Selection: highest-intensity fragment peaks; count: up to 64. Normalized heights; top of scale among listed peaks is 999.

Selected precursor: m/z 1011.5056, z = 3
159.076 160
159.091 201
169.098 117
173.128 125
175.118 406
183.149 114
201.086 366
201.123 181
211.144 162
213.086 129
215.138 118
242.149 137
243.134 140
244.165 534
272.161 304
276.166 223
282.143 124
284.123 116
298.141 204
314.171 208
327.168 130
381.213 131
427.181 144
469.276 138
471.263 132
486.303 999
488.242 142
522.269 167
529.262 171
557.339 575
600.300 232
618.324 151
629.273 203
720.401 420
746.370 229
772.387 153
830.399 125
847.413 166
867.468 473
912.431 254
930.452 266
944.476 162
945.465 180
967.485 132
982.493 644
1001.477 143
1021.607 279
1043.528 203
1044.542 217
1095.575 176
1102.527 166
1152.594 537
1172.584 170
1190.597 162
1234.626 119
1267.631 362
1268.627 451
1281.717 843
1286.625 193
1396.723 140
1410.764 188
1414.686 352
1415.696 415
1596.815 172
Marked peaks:
b1: 159.076
int(AP): 169.098
int(LS-28): 173.128
y1: 175.118
int(PI-28): 183.149
int(LS): 201.123
int(PI): 211.144
int(TI): 215.138
int(IE): 243.134
a2: 244.165
b2: 272.161
y2: 276.166
y4-17: 469.276
y4: 486.303
b5-18: 529.262
y5: 557.339
b6-18: 600.300
y6: 720.401
b7: 746.370
b8-17: 830.399
b8: 847.413
y7: 867.468
b9-18: 930.452
y8: 982.493
b10-18: 1043.528
y9: 1095.575
y10: 1152.594
b11-18: 1172.584
b11: 1190.597
y22-18(2+): 1234.626
y11: 1267.631
y11 isotope: 1268.627
b12-17: 1286.625
y12: 1414.686
y12 isotope: 1415.696
y14-18: 1596.815
Proposed peptides: {"[+57.0215]-TLSSTAQTTIEIDSLFDGIDFYAPITR": "weak"}
Neutral mass: 3031.495 Da

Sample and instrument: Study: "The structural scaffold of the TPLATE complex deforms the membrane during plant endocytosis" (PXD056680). Species: Arabidopsis thaliana. Proteolytic enzyme: trypsin.